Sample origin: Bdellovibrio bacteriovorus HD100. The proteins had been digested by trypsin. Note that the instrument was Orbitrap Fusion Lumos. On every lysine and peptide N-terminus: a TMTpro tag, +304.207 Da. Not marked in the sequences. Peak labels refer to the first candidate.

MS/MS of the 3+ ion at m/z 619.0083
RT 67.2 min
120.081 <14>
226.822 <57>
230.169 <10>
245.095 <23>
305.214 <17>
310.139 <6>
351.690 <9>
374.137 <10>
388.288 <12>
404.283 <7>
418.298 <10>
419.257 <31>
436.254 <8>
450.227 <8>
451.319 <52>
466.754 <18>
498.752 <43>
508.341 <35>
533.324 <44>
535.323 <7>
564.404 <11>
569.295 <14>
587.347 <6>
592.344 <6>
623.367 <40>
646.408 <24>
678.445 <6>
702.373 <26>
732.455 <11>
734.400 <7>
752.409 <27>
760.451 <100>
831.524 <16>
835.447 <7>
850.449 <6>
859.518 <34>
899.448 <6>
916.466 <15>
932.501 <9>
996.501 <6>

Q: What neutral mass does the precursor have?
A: The value is 1854.003 Da, the product of (m/z − 1.00728) and 3.

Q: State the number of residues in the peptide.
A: Residues: 11.

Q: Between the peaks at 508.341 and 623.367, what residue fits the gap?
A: The gap equals 115.026 and corresponds to aspartate (D), which has a residue mass of 115.027.

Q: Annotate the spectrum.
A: 451.32: y1 | 508.34: y2 | 623.37: y3 | 752.41: y4 | 899.45: y5 | 450.23: y5 2+ | 996.50: y6 | 498.75: y6 2+ | 418.30: b1 | 533.32: b2 | 646.41: b3 | 760.45: b4 | 859.52: b5 | 734.40: y4-H2O | 835.45: y5-CH4SO | 932.50: y6-CH4SO | 466.75: y6-CH4SO 2+ | 732.46: a4 | 831.52: a5 | 245.10: internal PM[+15.9949] | 374.14: internal PM[+15.9949]E | 305.21: intact tag

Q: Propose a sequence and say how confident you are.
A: LDLNVPM[+15.9949]EDGK
Match confidence: 99%
Alternative assignments: none

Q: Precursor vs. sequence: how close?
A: Calc. m/z 619.0091, error -1.3 ppm.